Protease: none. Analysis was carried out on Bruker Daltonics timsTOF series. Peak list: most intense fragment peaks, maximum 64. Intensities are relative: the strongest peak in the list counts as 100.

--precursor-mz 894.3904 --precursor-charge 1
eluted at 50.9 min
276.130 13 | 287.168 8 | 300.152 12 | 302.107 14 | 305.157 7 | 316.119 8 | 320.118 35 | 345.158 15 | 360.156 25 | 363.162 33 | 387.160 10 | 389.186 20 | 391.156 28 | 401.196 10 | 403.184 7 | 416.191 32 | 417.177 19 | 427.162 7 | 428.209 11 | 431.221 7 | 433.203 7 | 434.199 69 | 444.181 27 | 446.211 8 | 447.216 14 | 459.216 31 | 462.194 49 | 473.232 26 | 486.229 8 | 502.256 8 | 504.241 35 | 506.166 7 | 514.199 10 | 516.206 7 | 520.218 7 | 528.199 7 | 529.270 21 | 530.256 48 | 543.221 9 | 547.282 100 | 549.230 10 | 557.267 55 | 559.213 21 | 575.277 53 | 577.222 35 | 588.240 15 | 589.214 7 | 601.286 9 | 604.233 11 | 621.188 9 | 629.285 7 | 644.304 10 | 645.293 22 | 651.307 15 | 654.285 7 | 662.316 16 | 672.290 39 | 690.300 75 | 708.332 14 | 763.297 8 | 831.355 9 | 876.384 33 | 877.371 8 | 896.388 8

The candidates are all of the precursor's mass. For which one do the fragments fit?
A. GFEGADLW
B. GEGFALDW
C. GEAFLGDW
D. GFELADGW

Final answer: B, GEGFALDW. Matches among the b and y ions: 6 for A, 9 for B, 4 for C and 2 for D.

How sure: near certain, 99%
Fragment assignments: 320.12 = y2 +DW | 433.20 = y3 +L | 504.24 = y4 +A | 651.31 = y5 +F | 708.33 = y6 +G | 391.16 = b4 | 462.19 = b5 +A | 575.28 = b6 +L | 690.30 = b7 +D | 302.11 = y2-H2O | 486.23 = y4-H2O | 444.18 = b5-H2O | 557.27 = b6-H2O | 672.29 = b7-H2O | 363.16 = a4 | 434.20 = a5 | 547.28 = a6 | 662.32 = a7 | 876.38 = precursor-H2O | 877.37 = precursor-NH3 | 276.13 = int GFA | 300.15 = int ALD | 447.22 = int FALD